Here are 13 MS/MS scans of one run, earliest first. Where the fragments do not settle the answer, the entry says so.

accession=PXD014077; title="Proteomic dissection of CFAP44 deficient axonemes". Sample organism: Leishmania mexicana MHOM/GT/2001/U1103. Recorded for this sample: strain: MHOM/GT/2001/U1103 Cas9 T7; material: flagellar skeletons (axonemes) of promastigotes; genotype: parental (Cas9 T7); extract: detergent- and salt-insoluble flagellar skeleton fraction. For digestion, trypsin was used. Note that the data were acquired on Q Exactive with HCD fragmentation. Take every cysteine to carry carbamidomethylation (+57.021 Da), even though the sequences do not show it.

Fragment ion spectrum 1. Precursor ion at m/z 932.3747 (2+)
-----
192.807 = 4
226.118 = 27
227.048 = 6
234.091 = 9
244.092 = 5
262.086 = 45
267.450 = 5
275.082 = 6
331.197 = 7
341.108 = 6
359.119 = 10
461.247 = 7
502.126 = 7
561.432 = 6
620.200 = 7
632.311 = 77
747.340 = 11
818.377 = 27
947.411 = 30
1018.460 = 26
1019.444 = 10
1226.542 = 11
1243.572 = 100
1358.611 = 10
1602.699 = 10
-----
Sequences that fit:
1. TCNEDPQAEADGNGTQR picked at isotope +1 | 0.50
2. TCN(+0.98)EDPQAEADGNGTQR | 0.40
What each peak is for the leading candidate:
y12	1243.572
y6	632.311
b2	262.086
y9	947.411
y8	818.377
PQ internal	226.118
y10	1018.460
y7	747.340
y12-NH3	1226.542
NED internal	359.119
y13	1358.611
a2	234.091
b5	620.200
y4	461.247
NED-H2O internal	341.108
CN internal	275.082
NE internal	244.092

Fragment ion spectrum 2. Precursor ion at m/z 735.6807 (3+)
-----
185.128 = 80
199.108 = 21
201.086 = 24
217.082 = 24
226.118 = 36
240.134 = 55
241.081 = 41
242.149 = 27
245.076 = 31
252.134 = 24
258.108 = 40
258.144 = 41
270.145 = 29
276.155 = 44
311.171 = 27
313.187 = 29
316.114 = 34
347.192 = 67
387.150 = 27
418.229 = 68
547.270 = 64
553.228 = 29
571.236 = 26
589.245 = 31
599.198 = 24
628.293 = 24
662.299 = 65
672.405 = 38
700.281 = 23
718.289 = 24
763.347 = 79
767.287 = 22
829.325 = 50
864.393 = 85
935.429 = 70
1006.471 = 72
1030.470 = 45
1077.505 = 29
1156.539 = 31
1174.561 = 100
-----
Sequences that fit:
1. ALQEEDDKTPAAATTDEAAEK picked at isotope +1 | 0.99
Explained intensity: 78%; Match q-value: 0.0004; Residues the ladder does not order: A1-L2, E4-T9, E20-K21
What each peak is:
y12	1174.561
y8	864.393
b2	185.128
y7	763.347
y10	1006.471
y9	935.429
y4	418.229
y3	347.192
y6	662.299
y5	547.270
PAA internal	240.134
b9	1030.470
y2	276.155
y2-H2O	258.144
QE internal	258.108
DEA internal	316.114
y12-H2O	1156.539
ED internal	245.076
TPA internal	270.145
b3	313.187
y11	1077.505
PAAA internal	311.171
QEE internal	387.150
LQ internal	242.149
TD internal	217.082
EA internal	201.086
TPA-H2O internal	252.134
TP internal	199.108

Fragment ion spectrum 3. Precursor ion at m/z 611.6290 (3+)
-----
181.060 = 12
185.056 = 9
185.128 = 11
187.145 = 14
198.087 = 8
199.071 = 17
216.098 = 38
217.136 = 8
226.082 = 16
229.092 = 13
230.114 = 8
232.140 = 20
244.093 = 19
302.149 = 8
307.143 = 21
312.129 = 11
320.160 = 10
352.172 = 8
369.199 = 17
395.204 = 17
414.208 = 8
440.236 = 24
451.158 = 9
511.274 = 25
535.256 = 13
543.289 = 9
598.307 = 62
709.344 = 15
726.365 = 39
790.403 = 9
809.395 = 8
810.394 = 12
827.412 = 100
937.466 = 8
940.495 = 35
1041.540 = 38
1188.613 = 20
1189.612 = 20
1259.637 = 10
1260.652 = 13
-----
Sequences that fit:
1. NENNTAFTITQSAAHGR picked at isotope +1 | 0.98
Explained intensity: 74%; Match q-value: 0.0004; Residues the ladder does not order: N1-E2, N3-A6, G16-R17
What each peak is:
y8	827.412
y6	598.307
y7	726.365
y10	1041.540
a2	216.098
y9	940.495
y5	511.274
y4	440.236
y11 iso1	1189.612
y11	1188.613
y2	232.140
b2	244.093
y3	369.199
b2-H2O	226.082
y7-NH3	709.344
NN internal	229.092
y8-H2O iso1	810.394
TAF internal	320.160
TAF-H2O internal	302.149
TQ internal	230.114
y8-H2O	809.395
y3-NH3	352.172
y8^2+	414.208

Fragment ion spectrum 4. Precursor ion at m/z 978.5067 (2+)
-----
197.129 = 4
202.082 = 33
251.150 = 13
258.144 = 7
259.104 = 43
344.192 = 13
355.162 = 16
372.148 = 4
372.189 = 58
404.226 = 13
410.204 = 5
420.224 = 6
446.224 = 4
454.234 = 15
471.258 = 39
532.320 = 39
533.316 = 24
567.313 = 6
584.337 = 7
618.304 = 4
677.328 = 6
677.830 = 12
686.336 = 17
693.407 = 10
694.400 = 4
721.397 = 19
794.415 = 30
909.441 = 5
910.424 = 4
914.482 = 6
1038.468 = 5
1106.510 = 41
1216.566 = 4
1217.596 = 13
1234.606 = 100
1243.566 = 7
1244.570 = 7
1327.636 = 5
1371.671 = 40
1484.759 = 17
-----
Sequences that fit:
1. NSGLVIHPVEDFDSAARK picked at isotope +1 | 0.99
Explained intensity: 80%; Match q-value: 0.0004; Residues the ladder does not order: N1-S2, P8-E10, F12-D13, S14-K18
What each peak is:
y11	1234.606
b4	372.189
b3	259.104
y12	1371.671
b5	471.258
y5	532.320
b2	202.082
y7	794.415
b7	721.397
y13	1484.759
y12^2+	686.336
b4-NH3	355.162
b5-NH3	454.234
a4	344.192
IH internal	251.150
y11-NH3	1217.596
y12-NH3^2+	677.830
a7	693.407
b6	584.337
SGL internal	258.144
y12-H2O^2+	677.328
b6-NH3	567.313
y8	909.441
PV internal	197.129

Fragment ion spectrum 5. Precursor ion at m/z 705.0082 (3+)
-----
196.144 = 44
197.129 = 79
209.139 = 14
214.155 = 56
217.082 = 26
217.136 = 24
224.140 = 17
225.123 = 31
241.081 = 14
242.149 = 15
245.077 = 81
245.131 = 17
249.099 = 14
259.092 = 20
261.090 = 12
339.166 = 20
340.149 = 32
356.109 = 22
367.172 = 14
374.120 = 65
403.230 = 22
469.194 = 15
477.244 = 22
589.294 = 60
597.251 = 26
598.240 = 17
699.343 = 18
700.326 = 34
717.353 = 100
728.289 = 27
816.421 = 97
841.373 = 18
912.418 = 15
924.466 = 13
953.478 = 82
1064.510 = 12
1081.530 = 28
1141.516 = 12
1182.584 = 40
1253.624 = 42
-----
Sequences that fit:
1. QLDEEMLATQHVQGELDR picked at isotope +1 | 0.99
Explained intensity: 88%; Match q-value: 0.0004; Residues the ladder does not order: Q1-L2, D3-L7, G14-E15, L16-R18
What each peak is:
y6	717.353
y7	816.421
y8	953.478
DE internal	245.077
DEE internal	374.120
y5	589.294
a2	214.155
y11	1253.624
y10	1182.584
y6-NH3	700.326
b3-NH3	340.149
b2-NH3	225.123
y9	1081.530
b6-H2O	728.289
DE-CO internal	217.082
b5-H2O	597.251
ML-CO internal	217.136
y3	403.230
y8^2+	477.244
DEE-H2O internal	356.109
b3-H2O	339.166
EE internal	259.092
y6-H2O	699.343
b7-H2O	841.373
b5-NH3	598.240
b2-H2O	224.140
ML internal	245.131
b2	242.149
b8-H2O	912.418
b4-NH3	469.194
EE-H2O internal	241.081
TQH internal	367.172
b10-H2O	1141.516
EM internal	261.090
y9-NH3	1064.510

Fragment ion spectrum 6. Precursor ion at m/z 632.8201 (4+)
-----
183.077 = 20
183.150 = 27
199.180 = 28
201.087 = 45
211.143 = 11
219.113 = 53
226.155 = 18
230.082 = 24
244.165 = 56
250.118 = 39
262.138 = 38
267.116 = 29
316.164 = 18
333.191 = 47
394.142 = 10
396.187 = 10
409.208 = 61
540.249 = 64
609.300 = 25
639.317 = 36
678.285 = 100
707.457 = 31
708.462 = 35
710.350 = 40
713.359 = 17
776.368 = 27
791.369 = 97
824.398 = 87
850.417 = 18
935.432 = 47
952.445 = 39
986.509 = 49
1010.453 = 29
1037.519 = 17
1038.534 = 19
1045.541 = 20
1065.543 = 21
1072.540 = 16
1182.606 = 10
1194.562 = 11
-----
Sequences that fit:
1. AYDRGDLPIAICHGSRPTVDWK picked at isotope +1 | 0.90
Explained intensity: 23%; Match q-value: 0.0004; Residues the ladder does not order: A1-D6, P8-A10, I11-C12, G14-D20, W21-K22
What each peak is:
b6	678.285
b7	791.369
y2	333.191
y9	1045.541
y2-NH3	316.164
b10	1072.540
y10	1182.606
b7^2+	396.187

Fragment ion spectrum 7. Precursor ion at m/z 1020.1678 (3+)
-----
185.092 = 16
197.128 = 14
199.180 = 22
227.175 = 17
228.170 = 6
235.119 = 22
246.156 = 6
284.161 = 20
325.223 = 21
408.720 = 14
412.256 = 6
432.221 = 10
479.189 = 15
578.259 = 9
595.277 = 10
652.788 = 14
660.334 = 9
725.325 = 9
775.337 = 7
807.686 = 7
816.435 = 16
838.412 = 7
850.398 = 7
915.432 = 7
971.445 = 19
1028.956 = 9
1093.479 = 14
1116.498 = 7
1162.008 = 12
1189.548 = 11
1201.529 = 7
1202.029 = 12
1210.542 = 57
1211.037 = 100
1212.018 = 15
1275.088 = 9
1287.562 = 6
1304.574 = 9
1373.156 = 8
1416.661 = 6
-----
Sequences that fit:
1. LISPVKPHEDVFIYDDEEDRVEQER picked at isotope +1 | 0.90
Explained intensity: 87%; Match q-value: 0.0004; Residues the ladder does not order: P4-K6, V11-D15, E17-D19, V21-E22, Q23-R25
What each peak is:
y19^2+ iso1	1211.037
y19^2+	1210.542
PH internal	235.119
a2	199.180
PVK internal	325.223
SPV internal	284.161
y15^2+	971.445
b2	227.175
y6	816.435
SP internal	185.092
PHED internal	479.189
y10^2+	652.788
PV internal	197.128
y6^2+	408.720
y17^2+	1093.479
y19-NH3^2+	1202.029
y18^2+	1162.008
y9	1189.548
y9^2+	595.277
y3	432.221
PHEDVF internal	725.325
y5	660.334
PHEDV internal	578.259
y16^2+	1028.956
y10	1304.574
y19-H2O^2+	1201.529
y22^3+	915.432
SPVK internal	412.256
VK internal	228.170
y10-NH3	1287.562

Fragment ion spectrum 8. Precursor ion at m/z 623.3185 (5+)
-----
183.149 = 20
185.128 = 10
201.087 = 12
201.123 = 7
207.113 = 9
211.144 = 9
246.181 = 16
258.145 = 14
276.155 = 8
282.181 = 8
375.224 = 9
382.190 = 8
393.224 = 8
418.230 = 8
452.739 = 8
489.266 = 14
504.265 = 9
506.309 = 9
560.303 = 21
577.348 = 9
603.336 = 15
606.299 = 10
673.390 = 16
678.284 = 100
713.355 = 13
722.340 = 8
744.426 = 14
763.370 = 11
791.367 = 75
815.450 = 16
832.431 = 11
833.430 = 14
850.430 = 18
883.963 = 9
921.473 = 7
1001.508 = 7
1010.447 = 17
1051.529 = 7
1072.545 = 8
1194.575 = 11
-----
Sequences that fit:
1. AYDRGDLPIAICHGSRPTVDWKVEVEK picked at isotope +1 | 0.90
Explained intensity: 56%; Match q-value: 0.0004; Residues the ladder does not order: A1-D3, R4-D6, P8-I9, I11-C12, H13-K22, E26-K27
What each peak is:
b6	678.284
b7	791.367
LP-CO internal	183.149
y5	603.336
y2-H2O	258.145
a7	763.370
IA internal	185.128
a2	207.113
y3	375.224
y4	504.265
LP internal	211.144
y15^2+	883.963
b10	1072.545
y2	276.155
PIA internal	282.181
b9	1001.508
TV internal	201.123
y24^3+	921.473

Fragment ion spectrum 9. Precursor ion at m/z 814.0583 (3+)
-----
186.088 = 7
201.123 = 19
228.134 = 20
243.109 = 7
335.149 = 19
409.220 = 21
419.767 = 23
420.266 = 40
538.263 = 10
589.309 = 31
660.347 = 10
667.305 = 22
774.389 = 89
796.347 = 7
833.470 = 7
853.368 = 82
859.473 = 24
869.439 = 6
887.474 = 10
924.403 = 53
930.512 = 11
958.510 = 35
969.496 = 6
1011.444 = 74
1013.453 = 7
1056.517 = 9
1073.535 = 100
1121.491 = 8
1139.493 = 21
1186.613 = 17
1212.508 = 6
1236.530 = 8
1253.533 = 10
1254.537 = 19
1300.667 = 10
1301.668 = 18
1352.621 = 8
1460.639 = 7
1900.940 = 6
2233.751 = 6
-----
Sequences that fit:
1. GRVFEANLADLNQSAGEEEAYR picked at isotope +1 | 0.99
Explained intensity: 81%; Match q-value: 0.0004; Residues the ladder does not order: G1-E5, A20-R22
What each peak is:
b10	1073.535
b7	774.389
y7	853.368
y9	1011.444
y8	924.403
b9	958.510
b5	589.309
a8	859.473
y5	667.305
y10	1139.493
y3	409.220
NL internal	228.134
y11 iso1	1254.537
b12 iso1	1301.668
b11	1186.613
a9	930.512
b6	660.347
b12	1300.667
b8	887.474
y4	538.263
y11	1253.533
b10-NH3	1056.517
y10-H2O	1121.491
NQ internal	243.109
y6	796.347
AN internal	186.088

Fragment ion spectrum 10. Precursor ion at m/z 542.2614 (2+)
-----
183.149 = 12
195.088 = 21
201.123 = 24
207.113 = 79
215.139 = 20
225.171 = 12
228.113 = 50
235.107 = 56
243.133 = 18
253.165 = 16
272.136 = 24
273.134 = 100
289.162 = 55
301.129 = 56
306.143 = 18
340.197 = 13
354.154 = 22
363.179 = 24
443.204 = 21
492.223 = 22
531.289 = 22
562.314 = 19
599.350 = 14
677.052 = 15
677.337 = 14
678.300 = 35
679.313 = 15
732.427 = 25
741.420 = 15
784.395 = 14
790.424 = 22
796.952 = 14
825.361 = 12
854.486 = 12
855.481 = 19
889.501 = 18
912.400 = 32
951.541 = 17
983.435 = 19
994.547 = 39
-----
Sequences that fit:
1. VASFWEGMR picked at isotope +1 | 0.90
Explained intensity: 14%; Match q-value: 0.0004; Residues the ladder does not order: G7-R9
What each peak is:
y5	678.300
y7	912.400
y3	363.179
y4	492.223
y8	983.435
y6	825.361

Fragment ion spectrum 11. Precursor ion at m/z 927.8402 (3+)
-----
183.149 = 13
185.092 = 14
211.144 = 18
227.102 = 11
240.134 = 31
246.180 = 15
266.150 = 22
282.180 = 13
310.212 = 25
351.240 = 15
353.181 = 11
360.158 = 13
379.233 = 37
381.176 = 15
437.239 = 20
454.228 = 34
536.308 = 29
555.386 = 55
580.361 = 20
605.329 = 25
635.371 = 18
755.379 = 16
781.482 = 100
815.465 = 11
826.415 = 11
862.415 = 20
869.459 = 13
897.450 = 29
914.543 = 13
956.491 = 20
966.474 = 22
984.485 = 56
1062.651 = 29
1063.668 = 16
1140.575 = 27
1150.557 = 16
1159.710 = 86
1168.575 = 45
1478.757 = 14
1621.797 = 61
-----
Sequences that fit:
1. GGVGVNRDAASPSPAAVDPPAIPEPLVVK picked at isotope +1 | 0.90
Explained intensity: 90%; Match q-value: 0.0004; Residues the ladder does not order: G1-D8, P12-S13, P14-D18, P20-I22, P23-E24, P25-V27, V28-K29
What each peak is:
y7	781.482
y11	1159.710
b18	1621.797
b11	984.485
y5	555.386
b13	1168.575
PPAI internal	379.233
PAAVD internal	454.228
PAA internal	240.134
PEPLV internal	536.308
b10	897.450
y10	1062.651
a13	1140.575
PPAIPE internal	605.329
PLV internal	310.212
b11-H2O	966.474
PPA internal	266.150
IPEP internal	437.239
y11^2+	580.361
a11	956.491
PEPLVV internal	635.371
IP internal	211.144
b13-H2O	1150.557
b8	755.379
DPPA internal	381.176
y2	246.180
SP internal	185.092
IP-CO internal	183.149
PAI internal	282.180
a10	869.459
PSPA internal	353.181
PE internal	227.102
b9	826.415

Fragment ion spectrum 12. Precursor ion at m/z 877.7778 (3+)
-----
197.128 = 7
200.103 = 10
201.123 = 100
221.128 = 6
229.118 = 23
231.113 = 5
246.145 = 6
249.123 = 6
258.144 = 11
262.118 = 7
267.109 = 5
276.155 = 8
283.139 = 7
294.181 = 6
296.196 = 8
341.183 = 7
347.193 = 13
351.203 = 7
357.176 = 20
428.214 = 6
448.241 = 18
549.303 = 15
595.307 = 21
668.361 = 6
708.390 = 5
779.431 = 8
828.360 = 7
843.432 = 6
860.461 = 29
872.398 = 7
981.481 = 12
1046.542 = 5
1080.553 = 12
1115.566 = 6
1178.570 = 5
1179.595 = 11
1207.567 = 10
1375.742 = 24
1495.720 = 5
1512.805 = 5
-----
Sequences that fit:
1. DIQATFNAQEHPVVVSDAIFTAEK picked at isotope +1 | 0.95
Explained intensity: 70%; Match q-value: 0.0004; Residues the ladder does not order: D1-I2, T5-E10, P12-V14, S16-D17, E23-K24
What each peak is:
a2	201.123
y13	1375.742
b2	229.118
y5	595.307
b3	357.176
y4	448.241
y3	347.193
y9	981.481
y10	1080.553
y2-H2O	258.144
QA internal	200.103
y7	779.431
y2	276.155
PVV internal	296.196
PV internal	197.128
FN internal	262.118
TF-CO internal	221.128
TF internal	249.123
b4	428.214
TF-H2O internal	231.113
EH internal	267.109
y6	708.390
y14	1512.805

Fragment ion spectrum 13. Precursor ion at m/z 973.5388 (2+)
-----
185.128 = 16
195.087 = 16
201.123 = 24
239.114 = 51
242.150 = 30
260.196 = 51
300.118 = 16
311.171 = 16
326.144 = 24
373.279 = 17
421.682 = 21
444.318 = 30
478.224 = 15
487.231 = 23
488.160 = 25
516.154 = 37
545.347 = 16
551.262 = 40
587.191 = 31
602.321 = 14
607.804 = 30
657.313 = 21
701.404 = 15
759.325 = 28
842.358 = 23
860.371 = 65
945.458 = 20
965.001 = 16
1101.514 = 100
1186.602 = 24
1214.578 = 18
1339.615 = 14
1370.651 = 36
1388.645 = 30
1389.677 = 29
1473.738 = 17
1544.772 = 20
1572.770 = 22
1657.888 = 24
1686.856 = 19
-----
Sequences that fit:
1. DARDTAETIQISSIALLK picked at isotope +1 | 0.99
Explained intensity: 60%; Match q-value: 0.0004; Residues the ladder does not order: D1-E7, L17-K18
What each peak is:
b10	1101.514
b8	860.371
y2	260.196
b10^2+	551.262
b13-H2O	1370.651
y4	444.318
b11^2+	607.804
IQ internal	242.150
b13	1388.645
b7	759.325
IS internal	201.123
a11	1186.602
b3-NH3	326.144
b9^2+	487.231
b8-H2O	842.358
b15	1572.770
b11	1214.578
y3	373.279
IA internal	185.128
b9-H2O^2+	478.224